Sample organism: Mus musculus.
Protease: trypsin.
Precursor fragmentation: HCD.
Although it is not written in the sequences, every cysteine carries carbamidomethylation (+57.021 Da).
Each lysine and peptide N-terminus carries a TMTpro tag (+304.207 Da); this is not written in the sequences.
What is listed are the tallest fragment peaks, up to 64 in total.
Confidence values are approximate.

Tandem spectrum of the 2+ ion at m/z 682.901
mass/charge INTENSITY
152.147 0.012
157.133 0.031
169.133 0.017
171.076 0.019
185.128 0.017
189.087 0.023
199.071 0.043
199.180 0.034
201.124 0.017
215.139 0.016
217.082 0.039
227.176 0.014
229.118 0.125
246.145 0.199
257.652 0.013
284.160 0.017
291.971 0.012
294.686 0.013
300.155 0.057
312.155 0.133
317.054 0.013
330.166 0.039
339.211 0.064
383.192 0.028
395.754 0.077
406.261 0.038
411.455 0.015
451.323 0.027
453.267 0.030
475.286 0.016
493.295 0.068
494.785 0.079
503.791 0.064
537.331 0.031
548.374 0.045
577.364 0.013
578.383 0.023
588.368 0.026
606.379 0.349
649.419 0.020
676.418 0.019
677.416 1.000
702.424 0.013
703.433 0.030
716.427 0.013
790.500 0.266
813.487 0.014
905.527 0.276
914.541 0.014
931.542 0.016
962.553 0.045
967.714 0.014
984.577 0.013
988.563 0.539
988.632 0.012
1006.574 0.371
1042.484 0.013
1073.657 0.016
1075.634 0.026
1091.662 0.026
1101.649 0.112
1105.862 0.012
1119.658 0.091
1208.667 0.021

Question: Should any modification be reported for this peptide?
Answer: Modifications to report: none.

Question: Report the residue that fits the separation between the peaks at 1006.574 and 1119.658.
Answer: Observed difference: 113.084. Matching residue: leucine or isoleucine (L/I). Residue mass: 113.084.

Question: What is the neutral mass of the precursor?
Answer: 1363.787 Da, from (m/z − 1.00728) × 2.

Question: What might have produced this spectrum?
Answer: TSIAIDTIIN
Chance of being right: 99%

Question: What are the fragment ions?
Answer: 246.145 [y2]; 406.261 [b1]; 493.295 [b2]; 606.379 [b3]; 677.416 [b4]; 790.500 [b5]; 905.527 [b6]; 1006.574 [b7]; 1119.658 [b8]; 229.118 [y2-NH3]; 475.286 [b2-H2O]; 588.368 [b3-H2O]; 988.563 [b7-H2O]; 1101.649 [b8-H2O]; 578.383 [a3]; 649.419 [a4]; 1091.662 [a8]; 157.133 [int(IA-CO)]; 185.128 [int(IA)]; 189.087 [int(DT-CO)]; 199.071 [int(DT-H2O)]; 199.180 [int(II-CO)]; 201.124 [int(SI)]; 215.139 [int(TI)]; 217.082 [int(DT)]; 227.176 [int(II)]; 300.155 [int(AID)]; 312.155 [int(IDT-H2O)]; 330.166 [int(IDT)]